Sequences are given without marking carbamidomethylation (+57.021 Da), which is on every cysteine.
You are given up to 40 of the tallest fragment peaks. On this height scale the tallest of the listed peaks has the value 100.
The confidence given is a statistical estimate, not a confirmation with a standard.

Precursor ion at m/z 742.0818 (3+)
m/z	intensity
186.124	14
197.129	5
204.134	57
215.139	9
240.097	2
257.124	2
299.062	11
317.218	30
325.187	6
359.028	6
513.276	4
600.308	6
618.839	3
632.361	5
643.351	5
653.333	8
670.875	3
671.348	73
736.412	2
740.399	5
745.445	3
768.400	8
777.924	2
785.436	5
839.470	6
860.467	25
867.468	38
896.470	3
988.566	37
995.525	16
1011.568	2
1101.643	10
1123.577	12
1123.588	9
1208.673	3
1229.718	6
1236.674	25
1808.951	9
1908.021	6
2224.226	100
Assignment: ERQVSAPVQQLKDISEVLGK
Posterior probability: 0.98
Other possibilities: none in contention
Cleavages seen: 14 of 19; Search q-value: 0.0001; Source protein: TPR repeat protein (NVIE_008090, A0A060HN84); Stretches of unproven order: E1-V4, S15-E16, G19-K20
Marked peaks: 204.134 y2, 317.218 y3, 632.361 y6, 745.445 y7, 860.467 y8, 988.566 y9, 1101.643 y10, 1229.718 y11, 513.276 b4, 600.308 b5, 671.348 b6, 768.400 b7, 867.468 b8, 995.525 b9, 1123.588 b10, 1236.674 b11, 618.839 b11(2+), 740.399 b13(2+), 1808.951 b16, 1908.021 b17, 186.124 y2-H2O, 670.875 y12-NH3(2+), 653.333 b6-H2O, 896.470 b16-NH3(2+), 643.351 a6, 839.470 a8, 1208.673 a11, 736.412 parent-NH3(3+), 2224.226 parent, 197.129 internal-PV, 257.124 internal-QQ, 325.187 internal-PVQ

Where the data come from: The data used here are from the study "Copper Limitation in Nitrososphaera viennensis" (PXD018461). The sample originates from Nitrososphaera viennensis EN76. The sample: strain: EN76; material: cells; treatment: copper limitation (TETA chelator); time: 13 days; extract: TRIzol protein extract. Digest: trypsin. Analysis was carried out on Q Exactive Plus. Where isotope peaks gave a fragment's charge, it was converted to its singly charged m/z.